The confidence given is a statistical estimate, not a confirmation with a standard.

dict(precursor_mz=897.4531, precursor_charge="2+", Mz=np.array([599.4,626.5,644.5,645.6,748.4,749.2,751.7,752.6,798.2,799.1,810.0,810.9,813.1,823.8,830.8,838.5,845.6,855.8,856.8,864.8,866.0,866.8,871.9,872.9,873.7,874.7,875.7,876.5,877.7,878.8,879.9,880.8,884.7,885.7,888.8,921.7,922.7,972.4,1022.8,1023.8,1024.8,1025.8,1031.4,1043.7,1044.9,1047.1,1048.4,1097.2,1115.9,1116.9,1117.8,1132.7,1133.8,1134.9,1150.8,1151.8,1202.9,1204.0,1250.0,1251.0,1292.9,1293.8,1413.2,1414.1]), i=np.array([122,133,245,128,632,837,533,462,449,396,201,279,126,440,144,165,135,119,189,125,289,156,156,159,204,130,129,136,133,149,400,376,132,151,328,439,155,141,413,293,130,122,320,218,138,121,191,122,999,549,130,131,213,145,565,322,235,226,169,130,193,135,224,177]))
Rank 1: SGLTDAVQTGLGEIM(+15.99)GTK (confidence 0.90)
Modifications: oxidation on M15; Molecular formula: C74H128N20O29S; Mass error: +2.2 ppm; Intensity explained: 29%; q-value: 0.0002; Observed mass: 1792.892 Da
Peaks accounted for:
* 751.7 = y7
* 921.7 = y9
* 1022.8 = y10
* 1150.8 = y11
* 1250.0 = y12
* 644.5 = b7
* 873.7 = b9
* 1043.7 = b11
* 1132.7 = y11-H2O
* 626.5 = b7-H2O
* 888.8 = prec-H2O²⁺
* 645.6 = b7 iso1
* 874.7 = b9 iso1
* 922.7 = y9 iso1
* 1023.8 = y10 iso1
* 1044.9 = b11 iso1
* 1151.8 = y11 iso1
* 1251.0 = y12 iso1

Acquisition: This one is from Selaginella moellendorffii. Proteins were digested with trypsin. The experiment used Orbitrap Fusion Lumos as its mass spectrometer. The fragment scans are low resolution (about ±0.5 m/z).